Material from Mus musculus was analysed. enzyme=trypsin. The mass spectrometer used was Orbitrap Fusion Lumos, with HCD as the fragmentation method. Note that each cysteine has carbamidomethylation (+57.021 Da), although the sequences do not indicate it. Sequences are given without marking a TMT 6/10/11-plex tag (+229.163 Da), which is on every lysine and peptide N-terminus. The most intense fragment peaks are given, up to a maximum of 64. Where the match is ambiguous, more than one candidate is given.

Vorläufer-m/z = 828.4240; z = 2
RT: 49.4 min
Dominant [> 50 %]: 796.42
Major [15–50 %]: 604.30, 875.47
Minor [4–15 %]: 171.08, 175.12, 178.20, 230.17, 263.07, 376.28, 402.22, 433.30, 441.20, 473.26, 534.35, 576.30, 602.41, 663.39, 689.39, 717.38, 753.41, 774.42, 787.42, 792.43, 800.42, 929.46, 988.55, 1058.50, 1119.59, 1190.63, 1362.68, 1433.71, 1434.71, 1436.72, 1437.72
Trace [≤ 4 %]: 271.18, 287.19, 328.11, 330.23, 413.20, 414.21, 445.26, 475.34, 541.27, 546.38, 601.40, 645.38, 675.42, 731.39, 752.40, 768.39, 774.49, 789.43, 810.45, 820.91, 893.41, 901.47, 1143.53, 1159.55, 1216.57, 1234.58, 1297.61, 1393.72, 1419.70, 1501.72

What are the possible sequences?
GDAMIM(+15.99)EETGK, 0.99

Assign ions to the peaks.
[(796.42, "precursor-CH4SO²⁺"), (604.30, "b4"), (875.47, "y6-CH4SO"), (230.17, "intact tag"), (402.22, "b2"), (689.39, "a5"), (376.28, "y1"), (717.38, "b5"), (473.26, "b3"), (1190.63, "y9-CH4SO"), (433.30, "y2"), (929.46, "b7-CH4SO"), (988.55, "y7-CH4SO"), (1058.50, "b8-CH4SO"), (792.43, "y5"), (534.35, "y3"), (576.30, "a4"), (800.42, "b6-CH4SO"), (774.42, "y5-H2O"), (663.39, "y4"), (1119.59, "y8-CH4SO"), (1159.55, "b9-CH4SO"), (445.26, "a3"), (1216.57, "b10-CH4SO"), (645.38, "y4-H2O"), (287.19, "b1")]